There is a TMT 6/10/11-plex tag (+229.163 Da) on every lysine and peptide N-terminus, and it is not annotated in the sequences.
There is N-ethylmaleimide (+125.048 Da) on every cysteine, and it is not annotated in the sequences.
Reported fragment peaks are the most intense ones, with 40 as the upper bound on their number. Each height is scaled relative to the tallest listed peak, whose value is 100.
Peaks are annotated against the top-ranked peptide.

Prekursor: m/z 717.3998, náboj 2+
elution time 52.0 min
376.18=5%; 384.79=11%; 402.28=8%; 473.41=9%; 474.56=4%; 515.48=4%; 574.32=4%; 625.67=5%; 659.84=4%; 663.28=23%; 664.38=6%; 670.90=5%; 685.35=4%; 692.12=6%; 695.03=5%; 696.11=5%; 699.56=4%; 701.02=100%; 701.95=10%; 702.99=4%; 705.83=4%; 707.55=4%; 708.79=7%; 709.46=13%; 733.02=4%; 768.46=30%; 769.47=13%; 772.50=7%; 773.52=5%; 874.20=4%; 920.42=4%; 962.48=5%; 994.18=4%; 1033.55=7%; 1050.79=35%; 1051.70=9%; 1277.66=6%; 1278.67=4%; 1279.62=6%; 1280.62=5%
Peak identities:
376.18	y1 +K
473.41	y2 +P
772.50	y4 +AC
574.32	y7(2+) +DLF
402.28	b2 +GD
515.48	b3 +L
474.56	y2 isotope
Candidate: GDLFACPK
Certainty: very high, 99%
Mods: only the fixed ones
Formula: C60[13C]8H106N12[15N]2O17S
Explained intensity: 10%
Bonds covered: 6 of 7
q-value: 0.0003
Species: Mus musculus
Stretches of unproven order: A5-C6

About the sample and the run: The sample was obtained from Mus musculus. The protease used was trypsin. The instrument in this experiment was LTQ Orbitrap Velos; ions were fragmented by CID. Expect fragment mass errors of up to 0.5 m/z.